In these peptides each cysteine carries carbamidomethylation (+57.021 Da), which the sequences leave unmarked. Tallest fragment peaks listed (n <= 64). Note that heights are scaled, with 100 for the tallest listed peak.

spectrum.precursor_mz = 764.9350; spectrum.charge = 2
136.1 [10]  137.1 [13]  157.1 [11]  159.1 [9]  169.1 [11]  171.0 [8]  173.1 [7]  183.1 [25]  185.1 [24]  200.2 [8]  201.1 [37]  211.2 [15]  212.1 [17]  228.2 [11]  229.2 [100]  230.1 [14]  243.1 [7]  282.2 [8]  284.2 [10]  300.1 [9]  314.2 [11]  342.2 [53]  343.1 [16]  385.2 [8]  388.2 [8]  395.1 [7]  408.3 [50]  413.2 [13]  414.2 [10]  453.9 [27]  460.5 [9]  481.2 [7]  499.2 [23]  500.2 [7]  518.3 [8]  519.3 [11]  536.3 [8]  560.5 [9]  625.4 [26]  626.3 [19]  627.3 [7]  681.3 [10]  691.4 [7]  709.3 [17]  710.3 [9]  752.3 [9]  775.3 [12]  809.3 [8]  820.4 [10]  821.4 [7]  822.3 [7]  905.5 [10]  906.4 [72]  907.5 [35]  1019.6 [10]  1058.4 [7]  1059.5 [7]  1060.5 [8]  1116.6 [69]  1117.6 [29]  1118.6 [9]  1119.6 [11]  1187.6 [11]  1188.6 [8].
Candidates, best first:
  VELAPLPSWQPVGK[Label:13C(6)15N(2)], confident, 99%
PTMs: a heavy SILAC label on K14 | Monoisotopic mass: 1527.8541 Da | Precursor mass error: +0.9 ppm | From protein: Intercellular adhesion molecule 1 (ICAM1, P05362) | Position in protein: 116-129 | Organism: Homo sapiens | Measured neutral mass: 1527.855 Da | Order not fixed by the main ion series: V1-E2, S8-W9, P11-V12, G13-K14
Fragment matches: y2 (212.1), y4 (408.3), y5 (536.3), y7 (809.3), y8 (906.4), y8^2 (453.9), y9 (1019.6), y10 (1116.6), y11 (1187.6), b2 (229.2), b3 (342.2), b4 (413.2), y1-H2O (137.1), y5-H2O (518.3), y5-NH3 (519.3), b2-H2O (211.2), b4-H2O (395.1), a2 (201.1), a3 (314.2), a4 (385.2), imm W (159.1), y8 iso1 (907.5), y10 iso1 (1117.6), y11 iso1 (1188.6)

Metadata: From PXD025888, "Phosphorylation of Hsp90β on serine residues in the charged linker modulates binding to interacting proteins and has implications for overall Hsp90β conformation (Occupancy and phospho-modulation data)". The sample was sourced from Homo sapiens. Data were collected on Orbitrap Fusion. Fragment tolerance: 0.5 m/z.